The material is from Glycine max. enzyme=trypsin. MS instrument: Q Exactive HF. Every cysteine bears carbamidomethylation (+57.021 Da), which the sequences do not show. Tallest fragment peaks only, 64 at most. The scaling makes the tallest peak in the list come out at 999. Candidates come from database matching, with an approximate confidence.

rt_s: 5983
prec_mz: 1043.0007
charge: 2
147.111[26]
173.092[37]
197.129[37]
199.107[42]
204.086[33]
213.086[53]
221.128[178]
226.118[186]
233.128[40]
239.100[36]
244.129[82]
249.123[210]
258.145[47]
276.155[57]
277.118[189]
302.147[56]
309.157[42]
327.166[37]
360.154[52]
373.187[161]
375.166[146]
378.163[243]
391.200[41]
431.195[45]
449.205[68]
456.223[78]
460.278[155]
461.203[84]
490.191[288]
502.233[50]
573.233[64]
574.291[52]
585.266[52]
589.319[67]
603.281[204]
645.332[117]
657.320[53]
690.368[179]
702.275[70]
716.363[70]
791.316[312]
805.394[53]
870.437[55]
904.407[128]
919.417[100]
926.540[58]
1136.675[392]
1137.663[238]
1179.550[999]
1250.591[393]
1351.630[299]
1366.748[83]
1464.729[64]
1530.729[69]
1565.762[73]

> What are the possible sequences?
#1 AATFETLTAPYNDTEAIEK (confidence 99%)

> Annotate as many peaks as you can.
147.11 y1, 173.09 internal-AT, 221.13 internal-TF-CO, 226.12 b3-H2O, 244.13 b3, 249.12 internal-TF, 258.15 y2-H2O, 276.16 y2, 277.12 internal-FE, 360.15 internal-TFE-H2O, 373.19 b4-H2O, 375.17 internal-PYN, 378.16 internal-TFE, 391.20 b4, 449.21 internal-ATFE, 460.28 y4, 490.19 internal-PYND, 502.23 b5-H2O, 589.32 y5, 603.28 b6-H2O, 690.37 y6, 716.36 b7-H2O, 805.39 y7, 1179.55 y10, 1250.59 y11, 1351.63 y12, 1464.73 y13, 1565.76 y14

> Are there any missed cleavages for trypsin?
None present.

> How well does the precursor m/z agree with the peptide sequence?
Error -3.9 ppm vs. calculated m/z 1043.0048.

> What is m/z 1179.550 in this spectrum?
That peak, m/z 1179.550, is y10: the last 10 residues (PYNDTEAIEK), charge 1+.